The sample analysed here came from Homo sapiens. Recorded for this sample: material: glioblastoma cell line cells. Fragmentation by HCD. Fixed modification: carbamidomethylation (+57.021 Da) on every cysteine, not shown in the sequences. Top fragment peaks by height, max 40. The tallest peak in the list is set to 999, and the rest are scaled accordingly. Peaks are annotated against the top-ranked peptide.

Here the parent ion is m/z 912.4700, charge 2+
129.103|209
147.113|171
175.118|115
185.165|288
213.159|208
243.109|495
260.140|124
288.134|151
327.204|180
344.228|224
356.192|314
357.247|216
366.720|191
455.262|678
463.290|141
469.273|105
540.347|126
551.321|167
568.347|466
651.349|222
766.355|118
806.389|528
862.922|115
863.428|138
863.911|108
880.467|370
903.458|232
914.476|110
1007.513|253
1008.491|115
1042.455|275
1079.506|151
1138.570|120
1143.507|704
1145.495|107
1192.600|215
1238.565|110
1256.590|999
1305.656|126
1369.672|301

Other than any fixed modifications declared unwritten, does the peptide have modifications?
Yes, as follows: oxidation on M9.

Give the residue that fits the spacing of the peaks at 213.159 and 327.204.
That is a gap of 114.045, so it matches asparagine (N) (residue mass 114.043).

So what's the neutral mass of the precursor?
That works out to 1822.925 Da: (m/z − 1.00728) × 2.

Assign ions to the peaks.
147.113 = y_1 | 463.290 = y_4 | 651.349 = y_6 | 1042.455 = y_9 | 1143.507 = y_10 | 1256.590 = y_11 | 1369.672 = y_12 | 806.389 = y_14^2+ | 862.922 = y_15^2+ | 213.159 = b_2 | 327.204 = b_3 | 455.262 = b_4 | 568.347 = b_5 | 129.103 = y_1-H2O | 1079.506 = y_10-CH4SO | 1238.565 = y_11-H2O | 551.321 = b_5-NH3 | 185.165 = a_2 | 540.347 = a_5 | 880.467 = prec-CH4SO^2+ | 903.458 = prec-H2O^2+ | 243.109 = internal NQ | 356.192 = internal INQ | 863.428 = y_15^2+ isotope

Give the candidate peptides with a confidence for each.
VINQILTEM(+15.99)DGMSTKK (confidence 98%)

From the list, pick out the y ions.
y1, y4, y6, y9, y10, y11, y12, y14 and y15.

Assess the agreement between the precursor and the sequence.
+4.7 ppm, based on a calculated m/z of 912.4657.